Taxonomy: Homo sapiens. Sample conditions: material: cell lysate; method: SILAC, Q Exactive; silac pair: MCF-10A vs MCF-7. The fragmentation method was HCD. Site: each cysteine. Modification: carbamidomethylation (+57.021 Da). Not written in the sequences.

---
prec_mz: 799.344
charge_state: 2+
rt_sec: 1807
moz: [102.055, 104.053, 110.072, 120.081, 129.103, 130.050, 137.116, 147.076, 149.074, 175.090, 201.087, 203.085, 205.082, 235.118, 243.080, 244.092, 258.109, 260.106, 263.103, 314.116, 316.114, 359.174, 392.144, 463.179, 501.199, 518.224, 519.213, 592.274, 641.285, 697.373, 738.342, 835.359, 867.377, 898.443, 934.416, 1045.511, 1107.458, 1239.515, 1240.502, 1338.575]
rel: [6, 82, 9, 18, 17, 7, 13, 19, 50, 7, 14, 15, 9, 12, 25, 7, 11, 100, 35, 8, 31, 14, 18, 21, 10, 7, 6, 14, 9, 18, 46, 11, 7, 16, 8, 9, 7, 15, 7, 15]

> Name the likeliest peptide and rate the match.
MQVDQEEPHVEEQ
Estimated probability: 0.99
Other candidates: none found

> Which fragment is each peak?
{"y1": 147.076, "y5": 641.285, "y6": 738.342, "y7": 867.377, "y10": 1239.515, "y11": 1338.575, "b2": 260.106, "b3": 359.174, "y1-NH3": 130.050, "y2-H2O": 258.109, "y9-NH3": 1107.458, "b2-NH3": 243.080, "int PH": 235.118, "int DQ": 244.092, "int PHVEE": 592.274, "Imm-E": 102.055, "Imm-M": 104.053, "Imm-H": 110.072}

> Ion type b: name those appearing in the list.
b2 and b3.

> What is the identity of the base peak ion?
You are looking at b2 at m/z 260.106, which corresponds to the first 2 residues (MQ), charge 1+.

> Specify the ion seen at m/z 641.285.
The signal at m/z 641.285 corresponds to y5, namely the last 5 residues (HVEEQ), charge 1+.